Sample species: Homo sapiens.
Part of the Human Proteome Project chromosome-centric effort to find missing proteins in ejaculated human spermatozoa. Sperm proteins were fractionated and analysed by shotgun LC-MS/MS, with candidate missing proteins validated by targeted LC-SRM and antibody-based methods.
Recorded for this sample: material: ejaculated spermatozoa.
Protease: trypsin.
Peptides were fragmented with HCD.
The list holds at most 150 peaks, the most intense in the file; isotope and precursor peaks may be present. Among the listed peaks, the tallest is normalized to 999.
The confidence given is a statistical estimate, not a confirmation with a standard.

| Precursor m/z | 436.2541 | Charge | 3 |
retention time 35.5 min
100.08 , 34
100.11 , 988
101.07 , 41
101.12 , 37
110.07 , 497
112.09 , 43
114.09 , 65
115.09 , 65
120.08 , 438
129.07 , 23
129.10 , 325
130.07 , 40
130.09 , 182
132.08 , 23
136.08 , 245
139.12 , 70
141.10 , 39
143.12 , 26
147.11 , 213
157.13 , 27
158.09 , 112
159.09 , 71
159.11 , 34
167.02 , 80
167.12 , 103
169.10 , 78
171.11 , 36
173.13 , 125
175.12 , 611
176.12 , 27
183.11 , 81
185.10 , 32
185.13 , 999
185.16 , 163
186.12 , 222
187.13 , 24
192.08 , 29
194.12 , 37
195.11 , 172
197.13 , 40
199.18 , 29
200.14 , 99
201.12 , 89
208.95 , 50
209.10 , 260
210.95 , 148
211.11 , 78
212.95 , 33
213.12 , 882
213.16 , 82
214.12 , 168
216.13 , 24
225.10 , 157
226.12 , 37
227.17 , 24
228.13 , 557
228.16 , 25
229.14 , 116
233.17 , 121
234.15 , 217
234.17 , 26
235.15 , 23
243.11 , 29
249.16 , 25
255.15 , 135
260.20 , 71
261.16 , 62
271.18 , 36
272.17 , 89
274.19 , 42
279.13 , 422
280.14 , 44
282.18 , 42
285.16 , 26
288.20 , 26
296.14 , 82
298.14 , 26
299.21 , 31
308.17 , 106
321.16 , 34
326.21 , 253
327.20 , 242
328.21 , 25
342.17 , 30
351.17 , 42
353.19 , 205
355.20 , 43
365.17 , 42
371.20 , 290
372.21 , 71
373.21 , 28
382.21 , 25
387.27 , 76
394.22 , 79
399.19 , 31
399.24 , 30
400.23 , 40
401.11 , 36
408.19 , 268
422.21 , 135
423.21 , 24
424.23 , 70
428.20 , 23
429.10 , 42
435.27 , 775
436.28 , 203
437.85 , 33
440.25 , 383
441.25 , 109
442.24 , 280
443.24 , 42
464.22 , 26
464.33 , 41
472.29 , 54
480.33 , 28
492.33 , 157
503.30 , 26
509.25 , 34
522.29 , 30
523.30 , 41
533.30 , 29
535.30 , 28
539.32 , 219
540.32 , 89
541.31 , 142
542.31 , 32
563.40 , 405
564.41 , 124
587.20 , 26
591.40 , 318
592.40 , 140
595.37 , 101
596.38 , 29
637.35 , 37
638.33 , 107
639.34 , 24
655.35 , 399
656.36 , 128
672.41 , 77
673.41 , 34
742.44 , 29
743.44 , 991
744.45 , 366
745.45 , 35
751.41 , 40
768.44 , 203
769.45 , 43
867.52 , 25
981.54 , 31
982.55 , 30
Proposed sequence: [+42.0106]-AVINVLNVAHSK
Assignment confidence: 99%
PTMs: acetylation on the N-terminus
Formula: C58H99N17O17
Theoretical neutral mass: 1305.7405 Da
Protein match: Dynein axonemal heavy chain 8 (DNAH8, Q96JB1)
Taxon: Homo sapiens
Neutral mass: 1305.740 Da
Order not fixed by the main ion series: A1-V2
Annotation: [(110.07, "immonium H"), (129.10, "y(1)-H2O+"), (130.09, "y(1)-NH3+"), (147.11, "y(1)+"), (185.13, "a(2)+"), (195.11, "b(2)-H2O+"), (213.12, "b(2)+"), (216.13, "y(2)-H2O+"), (234.15, "y(2)+"), (235.15, "y(2)+ iso1"), (285.16, "NVA internal"), (296.14, "AHS internal"), (308.17, "VAH internal"), (326.21, "b(3)+"), (327.20, "VIN internal"), (328.21, "VIN internal iso1"), (353.19, "y(3)-H2O+"), (371.20, "y(3)+"), (372.21, "y(3)+ iso1"), (373.21, "y(3)+ iso2"), (422.21, "NVAH internal"), (424.23, "y(4)-H2O+"), (440.25, "b(4)+"), (441.25, "b(4)+ iso1"), (442.24, "y(4)+"), (443.24, "y(4)+ iso1"), (522.29, "b(5)-NH3+"), (523.30, "y(5)-H2O+"), (539.32, "b(5)+"), (540.32, "b(5)+ iso1"), (541.31, "y(5)+"), (637.35, "y(6)-H2O+"), (638.33, "y(6)-NH3+"), (655.35, "y(6)+"), (656.36, "y(6)+ iso1"), (751.41, "y(7)-NH3+"), (768.44, "y(7)+"), (769.45, "y(7)+ iso1")]